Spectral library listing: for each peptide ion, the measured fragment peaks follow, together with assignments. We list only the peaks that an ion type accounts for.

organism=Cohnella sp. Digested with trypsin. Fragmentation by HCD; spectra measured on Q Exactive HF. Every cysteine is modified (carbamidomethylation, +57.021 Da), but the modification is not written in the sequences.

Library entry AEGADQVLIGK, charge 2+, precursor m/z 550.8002
101.07 8 imm(Q)
102.06 28 imm(E)
129.07 8 int(GA)
129.10 36 y1-H2O
130.09 9 y1-NH3
147.11 20 y1
159.08 12 int(EG-CO)
171.11 6 int(IG)
173.09 100 a2
185.17 18 int(VL-CO)
186.12 18 y2-H2O
187.07 8 int(EG)
201.09 67 b2
204.13 57 y2
213.16 19 int(VL)
227.18 6 int(LI)
240.10 5 b3-H2O
244.09 7 int(DQ)
258.11 22 b3
317.22 26 y3
343.16 6 int(DQV)
430.30 20 y4
456.25 6 int(DQVL)
529.37 8 y5
772.46 17 y7
843.49 7 y8
900.52 62 y9
Assignment confidence: 90%